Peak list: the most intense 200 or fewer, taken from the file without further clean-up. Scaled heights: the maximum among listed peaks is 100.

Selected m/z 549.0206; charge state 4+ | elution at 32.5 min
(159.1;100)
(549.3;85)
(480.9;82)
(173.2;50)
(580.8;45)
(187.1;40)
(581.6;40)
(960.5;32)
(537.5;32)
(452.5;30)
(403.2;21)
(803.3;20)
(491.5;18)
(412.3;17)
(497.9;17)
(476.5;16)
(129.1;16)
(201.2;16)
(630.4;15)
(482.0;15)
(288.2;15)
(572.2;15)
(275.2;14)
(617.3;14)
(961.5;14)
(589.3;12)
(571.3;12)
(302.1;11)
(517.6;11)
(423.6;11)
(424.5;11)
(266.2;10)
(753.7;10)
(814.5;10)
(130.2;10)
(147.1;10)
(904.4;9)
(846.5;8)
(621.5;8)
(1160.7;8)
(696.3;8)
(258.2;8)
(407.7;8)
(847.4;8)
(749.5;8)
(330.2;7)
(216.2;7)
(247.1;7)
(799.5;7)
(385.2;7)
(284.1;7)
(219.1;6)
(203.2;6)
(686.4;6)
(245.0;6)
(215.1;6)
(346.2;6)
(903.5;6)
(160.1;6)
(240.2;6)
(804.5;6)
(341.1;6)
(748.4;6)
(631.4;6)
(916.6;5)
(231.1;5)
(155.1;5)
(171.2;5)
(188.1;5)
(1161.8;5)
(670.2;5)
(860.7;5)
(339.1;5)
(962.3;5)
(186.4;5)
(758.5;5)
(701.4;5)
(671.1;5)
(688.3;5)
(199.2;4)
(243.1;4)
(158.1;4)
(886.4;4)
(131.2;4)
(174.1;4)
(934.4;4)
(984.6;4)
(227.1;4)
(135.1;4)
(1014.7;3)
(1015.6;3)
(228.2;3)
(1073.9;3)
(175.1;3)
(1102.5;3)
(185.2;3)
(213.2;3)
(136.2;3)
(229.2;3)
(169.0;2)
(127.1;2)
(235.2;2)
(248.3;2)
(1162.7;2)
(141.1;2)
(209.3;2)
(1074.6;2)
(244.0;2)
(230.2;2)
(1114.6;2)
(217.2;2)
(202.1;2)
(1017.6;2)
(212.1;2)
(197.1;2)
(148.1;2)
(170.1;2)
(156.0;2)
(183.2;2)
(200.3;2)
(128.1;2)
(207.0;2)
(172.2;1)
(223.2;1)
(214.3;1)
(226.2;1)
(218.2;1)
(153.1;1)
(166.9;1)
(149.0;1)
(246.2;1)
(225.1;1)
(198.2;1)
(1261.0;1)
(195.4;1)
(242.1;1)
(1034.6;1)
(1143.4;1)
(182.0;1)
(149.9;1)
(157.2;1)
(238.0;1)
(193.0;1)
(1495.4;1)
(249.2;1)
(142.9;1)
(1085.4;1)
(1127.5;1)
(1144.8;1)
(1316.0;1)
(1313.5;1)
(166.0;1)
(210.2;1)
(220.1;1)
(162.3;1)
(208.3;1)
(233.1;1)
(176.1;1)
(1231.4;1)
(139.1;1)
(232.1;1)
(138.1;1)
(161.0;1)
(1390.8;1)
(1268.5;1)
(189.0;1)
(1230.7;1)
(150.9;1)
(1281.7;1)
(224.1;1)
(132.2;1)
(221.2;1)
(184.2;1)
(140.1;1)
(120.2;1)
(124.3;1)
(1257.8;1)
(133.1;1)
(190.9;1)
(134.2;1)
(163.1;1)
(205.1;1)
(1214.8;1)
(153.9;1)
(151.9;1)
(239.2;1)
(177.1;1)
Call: SVTGEDVDMVSLGGPEAHHKK
Confidence: very strong, 99%
Close rivals: nothing close
Intensity explained: 50% | Backbone bonds with an ion: 16 of 20 | Organism: Mycolicibacterium smegmatis | Neutral mass: 2192.053 Da
Explained peaks:
147.1: y1
275.2: y2
412.3: y3
749.5: y6
846.5: y7
903.5: y8
452.5: y8^2+
960.5: y9
480.9: y9^2+
537.5: y10^2+
1160.7: y11
580.8: y11^2+
630.4: y12^2+
753.7: y14^2+
187.1: b2
288.2: b3
173.2: b4^2+
589.3: b6
688.3: b7
803.3: b8
934.4: b9
517.6: b10^2+
129.1: y1-H2O
258.2: y2-NH3
886.4: y8-NH3
621.5: y12-H2O^2+
571.3: b6-H2O
1102.5: b11-H2O
159.1: a2
617.3: b12^2+ or y17^3+
804.5: b8 M+1
961.5: y9 M+1
1161.8: y11 M+1

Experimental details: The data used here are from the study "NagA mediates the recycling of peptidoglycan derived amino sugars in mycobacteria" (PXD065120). Species of origin: Mycolicibacterium smegmatis. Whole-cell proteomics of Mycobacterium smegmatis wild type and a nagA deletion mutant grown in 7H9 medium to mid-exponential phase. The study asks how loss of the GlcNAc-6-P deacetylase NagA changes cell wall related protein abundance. Conditions of this sample: material: whole cells; medium: Middlebrook 7H9; time: mid-exponential phase (OD600 0.8); genotype: wild type. The enzyme used for digestion was trypsin. The instrument was Orbitrap Fusion. Fragment m/z values are accurate only to about 0.5.